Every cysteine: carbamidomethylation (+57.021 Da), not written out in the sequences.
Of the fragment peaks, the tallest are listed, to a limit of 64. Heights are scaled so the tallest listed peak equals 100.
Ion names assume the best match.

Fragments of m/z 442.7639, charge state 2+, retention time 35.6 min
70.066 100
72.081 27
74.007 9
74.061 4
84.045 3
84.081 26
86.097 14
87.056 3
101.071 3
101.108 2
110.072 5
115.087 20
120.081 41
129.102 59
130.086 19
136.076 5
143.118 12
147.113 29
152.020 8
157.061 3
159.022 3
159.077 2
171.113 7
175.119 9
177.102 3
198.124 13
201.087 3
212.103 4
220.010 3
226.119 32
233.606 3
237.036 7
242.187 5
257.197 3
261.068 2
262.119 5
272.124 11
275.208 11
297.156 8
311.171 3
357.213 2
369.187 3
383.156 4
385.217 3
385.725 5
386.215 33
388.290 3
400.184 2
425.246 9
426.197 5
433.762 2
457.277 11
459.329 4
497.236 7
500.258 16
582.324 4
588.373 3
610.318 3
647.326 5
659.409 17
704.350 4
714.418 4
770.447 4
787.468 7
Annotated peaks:
  147.113 y1+ +K
  457.277 y4+ +PNV
  714.418 y7+ +SAV
  171.113 b2+ +VA
  129.102 y1-H2O+
  130.086 y1-NH3+
  311.171 b4-H2O+
  143.118 a2+
  433.762 precursor-H2O++
  70.066 imm. P
  72.081 imm. V
  84.081 imm. K-NH3
  87.056 imm. N
  101.108 imm. K
Ranking:
* VASAVPNVK 0.90
Elemental formula: C39H69N11O12; Theoretical neutral mass: 883.5127 Da; Precursor error: +0.6 ppm; Backbone bonds with an ion: 3 of 8; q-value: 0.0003; Taxon: Segatella baroniae; Neutral mass: 883.513 Da

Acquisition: Sample: Segatella baroniae B14. Experimental condition: strain: B14; material: cells; medium: M2-B. Enzyme: trypsin. How were the spectra acquired? On Q Exactive HF, using HCD.